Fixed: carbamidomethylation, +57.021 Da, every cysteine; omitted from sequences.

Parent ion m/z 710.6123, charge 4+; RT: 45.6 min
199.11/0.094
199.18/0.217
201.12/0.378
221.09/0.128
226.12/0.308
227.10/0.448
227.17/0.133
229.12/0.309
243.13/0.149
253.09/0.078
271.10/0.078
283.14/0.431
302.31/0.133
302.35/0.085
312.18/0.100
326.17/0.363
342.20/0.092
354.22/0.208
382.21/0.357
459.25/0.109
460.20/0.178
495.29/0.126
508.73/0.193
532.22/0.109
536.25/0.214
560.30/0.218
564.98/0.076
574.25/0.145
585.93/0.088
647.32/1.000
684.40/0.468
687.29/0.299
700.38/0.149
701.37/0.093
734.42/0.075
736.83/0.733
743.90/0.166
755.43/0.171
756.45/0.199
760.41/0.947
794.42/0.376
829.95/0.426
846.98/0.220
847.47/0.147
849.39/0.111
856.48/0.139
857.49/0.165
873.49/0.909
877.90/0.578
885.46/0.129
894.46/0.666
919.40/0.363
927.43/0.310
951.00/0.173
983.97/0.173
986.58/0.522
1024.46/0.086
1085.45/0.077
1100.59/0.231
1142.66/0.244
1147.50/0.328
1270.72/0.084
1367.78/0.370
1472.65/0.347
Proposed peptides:
#1 GSGSVAAHHDPMPEVPQGVILLSTFHR (near certain)
Mods: none | Monoisotopic mass: 2838.4235 Da | Bond coverage: 16 of 26 | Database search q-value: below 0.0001 | Precursor neutral mass: 2838.420 Da
Annotation:
199.11/0.094 internal PE-CO
199.18/0.217 internal IL-CO
201.12/0.378 internal LS
221.09/0.128 n/a
226.12/0.308 internal PQ
227.10/0.448 internal PE
227.17/0.133 internal IL
229.12/0.309 internal EV
243.13/0.149 n/a
253.09/0.078 internal HD
271.10/0.078 b4-H2O
283.14/0.431 internal PQG
302.31/0.133 n/a
302.35/0.085 n/a
312.18/0.100 y2
326.17/0.363 internal PEV
342.20/0.092 n/a
354.22/0.208 n/a
382.21/0.357 internal VPQG
459.25/0.109 y3
460.20/0.178 b10++
495.29/0.126 internal PQGVI
508.73/0.193 b11++
532.22/0.109 n/a
536.25/0.214 n/a
560.30/0.218 y4
564.98/0.076 y15+++
574.25/0.145 b12++
585.93/0.088 n/a
647.32/1.000 y5
684.40/0.468 y12++
687.29/0.299 b14++
700.38/0.149 n/a
701.37/0.093 n/a
734.42/0.075 n/a
736.83/0.733 b15++
743.90/0.166 n/a
755.43/0.171 n/a
756.45/0.199 n/a
760.41/0.947 y6
794.42/0.376 y21+++
829.95/0.426 n/a
846.98/0.220 y15++
847.47/0.147 n/a
849.39/0.111 b17++
856.48/0.139 y7-NH3
857.49/0.165 n/a
873.49/0.909 y7
877.90/0.578 b18++
885.46/0.129 n/a
894.46/0.666 n/a
919.40/0.363 b10
927.43/0.310 b19++
951.00/0.173 n/a
983.97/0.173 b20++
986.58/0.522 y8
1024.46/0.086 n/a
1085.45/0.077 n/a
1100.59/0.231 n/a
1142.66/0.244 y10
1147.50/0.328 b12
1270.72/0.084 y11
1367.78/0.370 y12
1472.65/0.347 b15

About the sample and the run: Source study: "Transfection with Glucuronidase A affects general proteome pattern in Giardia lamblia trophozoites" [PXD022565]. organism=Giardia duodenalis assemblage B. Recorded for this sample: strain: WBC6; material: trophozoites; genotype: wild type (untransfected); medium: modified TYI-S-33. Digestion: trypsin. The mass spectrometer used was Q Exactive HF, with HCD as the fragmentation method.